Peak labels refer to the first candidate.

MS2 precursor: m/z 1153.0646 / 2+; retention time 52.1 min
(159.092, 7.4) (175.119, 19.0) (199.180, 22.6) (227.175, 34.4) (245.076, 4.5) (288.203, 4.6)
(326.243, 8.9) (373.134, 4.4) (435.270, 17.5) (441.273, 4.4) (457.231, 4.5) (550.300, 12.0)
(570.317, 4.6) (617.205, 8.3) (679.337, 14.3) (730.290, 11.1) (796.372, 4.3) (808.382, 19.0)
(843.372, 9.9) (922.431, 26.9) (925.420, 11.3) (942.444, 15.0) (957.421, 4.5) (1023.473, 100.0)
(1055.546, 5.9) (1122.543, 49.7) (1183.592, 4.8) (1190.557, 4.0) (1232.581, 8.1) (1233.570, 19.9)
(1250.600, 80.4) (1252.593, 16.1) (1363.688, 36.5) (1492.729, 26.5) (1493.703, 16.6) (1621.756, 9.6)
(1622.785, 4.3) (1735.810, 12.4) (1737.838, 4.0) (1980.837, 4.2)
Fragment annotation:
| m/z | ion |
|---|---|
| 175.119 | y1+ +R |
| 288.203 | y2+ +I |
| 435.270 | y3+ +F |
| 550.300 | y4+ +D |
| 679.337 | y5+ +E |
| 808.382 | y6+ +E |
| 922.431 | y7+ +N |
| 1023.473 | y8+ +T |
| 1122.543 | y9+ +V |
| 1250.600 | y10+ +Q |
| 1363.688 | y11+ +I |
| 1492.729 | y12+ +E |
| 1621.756 | y13+ +E |
| 1735.810 | y14+ +N |
| 227.175 | b2+ +LL |
| 326.243 | b3+ +V |
| 441.273 | b4+ +D |
| 570.317 | b5+ +E |
| 942.444 | b8+ +NEE |
| 1183.592 | b10+ +IQ |
| 1232.581 | y10-H2O+ |
| 1233.570 | y10-NH3+ |
| 796.372 | b7-NH3+ |
| 925.420 | b8-NH3+ |
| 1737.838 | b15-H2O+ |
| 199.180 | a2+ |
| 245.076 | int. DE |
| 373.134 | int. ENE |
| 457.231 | int. LVDE |
Rank 1: LLVDENEEIQVTNEEDFIR
Confidence in the match: very strong
Formula: C99H157N25O38 | Precursor error: +1.1 ppm | Bonds covered: 17 of 18 | Organism: Homo sapiens | Precursor neutral mass: 2304.115 Da | Residues whose order the peaks leave open: none

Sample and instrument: Sampled organism(s): Homo sapiens. The peptide ions were fragmented by HCD.